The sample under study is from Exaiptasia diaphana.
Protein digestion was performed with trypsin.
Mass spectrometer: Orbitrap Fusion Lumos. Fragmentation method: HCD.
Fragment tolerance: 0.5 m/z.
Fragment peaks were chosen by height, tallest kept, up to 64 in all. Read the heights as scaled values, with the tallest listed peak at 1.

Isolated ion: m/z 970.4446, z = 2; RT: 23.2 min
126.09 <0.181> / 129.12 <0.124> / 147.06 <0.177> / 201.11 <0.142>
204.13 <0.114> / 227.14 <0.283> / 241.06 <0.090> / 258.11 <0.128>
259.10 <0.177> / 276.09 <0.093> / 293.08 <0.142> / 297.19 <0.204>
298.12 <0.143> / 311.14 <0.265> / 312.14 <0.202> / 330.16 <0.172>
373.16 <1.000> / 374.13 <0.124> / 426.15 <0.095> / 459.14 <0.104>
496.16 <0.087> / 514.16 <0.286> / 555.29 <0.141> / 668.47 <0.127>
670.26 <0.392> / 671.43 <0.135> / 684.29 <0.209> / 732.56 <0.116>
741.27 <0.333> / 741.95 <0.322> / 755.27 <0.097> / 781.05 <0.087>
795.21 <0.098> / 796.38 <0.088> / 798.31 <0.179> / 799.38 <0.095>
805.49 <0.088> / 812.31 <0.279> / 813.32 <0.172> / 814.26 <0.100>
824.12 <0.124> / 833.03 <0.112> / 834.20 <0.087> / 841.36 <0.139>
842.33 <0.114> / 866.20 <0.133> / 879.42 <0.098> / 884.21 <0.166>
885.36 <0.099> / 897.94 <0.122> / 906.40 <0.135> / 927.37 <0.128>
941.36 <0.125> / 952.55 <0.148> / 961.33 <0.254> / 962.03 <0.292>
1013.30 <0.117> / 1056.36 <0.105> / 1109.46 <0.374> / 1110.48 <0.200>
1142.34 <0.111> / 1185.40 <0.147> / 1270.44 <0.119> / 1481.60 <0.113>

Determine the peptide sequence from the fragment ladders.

A precursor at m/z 970.4446 with charge 2+ means a neutral mass of 1938.875 Da.

For the y series, read from the C-terminus and start from water plus a proton (19.018):
y1 147.06: +128.04 = K/Q
y2 276.09: +129.03 = E
y3 373.16: +97.07 = P
y ion 670.26: +297.10 = a gap that fits C(+57.02) + H (order open)
y ion 798.31: +128.05 = K/Q
y ion 927.37: +129.06 = E
y ion 1056.36: +128.99 = E
y ion 1185.40: +129.04 = E
y ion 1481.60: +296.20 = an unread stretch
Mass difference, last y ion to MH+: 458.28 = an unread stretch

For the b series, read from the N-terminus and start from a proton (1.007):
b2 259.10: +258.09 = a gap consistent with E + E
b3 330.16: +71.06 = A
b4 459.14: +128.98 = E
b ion 755.27: +296.13 = an unread stretch
b ion 1013.30: +258.03 = a gap consistent with E + E
b ion 1142.34: +129.04 = E
b ion 1270.44: +128.10 = K/Q

These singly charged ions give only part of the sequence: (258.09 Da)AE(296.13 Da)EEE(K/Q)(297.10 Da)PE(K/Q).

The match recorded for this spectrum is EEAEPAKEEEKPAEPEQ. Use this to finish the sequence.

258.09 = EE (calculated 258.085)
296.13 = PAK (calculated 296.185)
297.10 = PAE (calculated 297.132)
Its calculated mass is 1938.869 Da, and the precursor gives 1938.875.

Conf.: very strong, 99%
Interpreted peaks: 129.12 y1-H2O, 147.06 y1, 241.06 b2-H2O, 258.11 y2-H2O, 259.10 b2, 276.09 y2, 330.16 b3, 373.16 y3, 374.13 y3 M+1, 459.14 b4, 670.26 y6, 671.43 y6 M+1, 741.27 y13²⁺, 755.27 b7, 798.31 y7, 799.38 y7 M+1, 841.36 y15²⁺, 927.37 y8, 961.33 parent-H2O²⁺, 1013.30 b9, 1056.36 y9, 1142.34 b10, 1185.40 y10, 1270.44 b11, 1481.60 y13